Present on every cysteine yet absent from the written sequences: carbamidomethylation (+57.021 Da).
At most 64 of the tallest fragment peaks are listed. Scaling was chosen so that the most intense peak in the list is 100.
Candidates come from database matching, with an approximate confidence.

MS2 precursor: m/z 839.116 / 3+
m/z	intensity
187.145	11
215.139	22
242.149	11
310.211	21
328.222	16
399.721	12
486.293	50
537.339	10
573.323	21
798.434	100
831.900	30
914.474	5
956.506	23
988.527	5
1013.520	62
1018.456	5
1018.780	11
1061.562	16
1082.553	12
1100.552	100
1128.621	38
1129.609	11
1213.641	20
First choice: LTLAGVTGNSFIQLSGGTPQSPELK
How sure: 0.90
Mods: none
Formula: C111H183N29O37
Backbone bonds with an ion: 10 of 24
From protein: Mce/MlaD domain-containing protein (PP_0140, Q88RI9)
Location: 100-124
Neutral mass: 2514.326 Da
Order taken from the database: L1-T2, A4-F11, I12-Q13, G17-T18, P19-Q20, P22-K25
Peak annotations:
a2+ 187.15
b2+ 215.14
int(IQ) 242.15
b3-H2O+ 310.21
b3+ 328.22
y7++ 399.72
y4+ 486.29
b6-H2O+ 537.34
y5+ 573.32
y7+ 798.43
y9+ 956.51
y10+ 1013.52
b11+ 1061.56
y11-H2O+ 1082.55
y11+ 1100.55
y12+ 1213.64

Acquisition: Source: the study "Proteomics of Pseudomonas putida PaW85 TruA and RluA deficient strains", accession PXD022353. The biological material was derived from Pseudomonas putida KT2440. Sample details: strain: PaW85 (KT2440 isogenic); material: whole cells; genotype: wild type; medium: M9 glucose + casamino acids; time: mid-log phase. The peptides come from proteins digested with trypsin. The data come from LTQ Orbitrap XL.